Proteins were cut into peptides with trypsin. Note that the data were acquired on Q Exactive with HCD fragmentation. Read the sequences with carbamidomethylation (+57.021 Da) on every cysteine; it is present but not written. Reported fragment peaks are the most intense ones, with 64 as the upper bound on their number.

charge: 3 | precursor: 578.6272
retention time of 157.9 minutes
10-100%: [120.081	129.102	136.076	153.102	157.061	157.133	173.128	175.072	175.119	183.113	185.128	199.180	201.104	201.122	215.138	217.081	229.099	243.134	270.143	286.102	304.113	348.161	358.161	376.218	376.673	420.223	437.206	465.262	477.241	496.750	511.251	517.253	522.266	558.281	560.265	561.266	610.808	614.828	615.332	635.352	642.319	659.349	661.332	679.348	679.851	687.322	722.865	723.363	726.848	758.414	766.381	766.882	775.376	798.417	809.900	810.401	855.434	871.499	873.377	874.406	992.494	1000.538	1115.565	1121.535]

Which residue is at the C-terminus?
It is arginine (R).

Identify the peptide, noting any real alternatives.
- LAPMTVEHGYLEFAR | 99%

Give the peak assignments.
{"120.081": "immonium F", "136.076": "immonium Y", "157.133": "a2+", "175.119": "y1+", "185.128": "b2+", "496.750": "y8++", "517.253": "y13+++", "522.266": "y4+", "561.266": "y9++", "610.808": "y10++", "635.352": "y5+", "661.332": "y11++", "726.848": "y12++", "775.376": "y13++", "798.417": "y6+", "855.434": "y7+", "992.494": "y8+", "1121.535": "y9+"}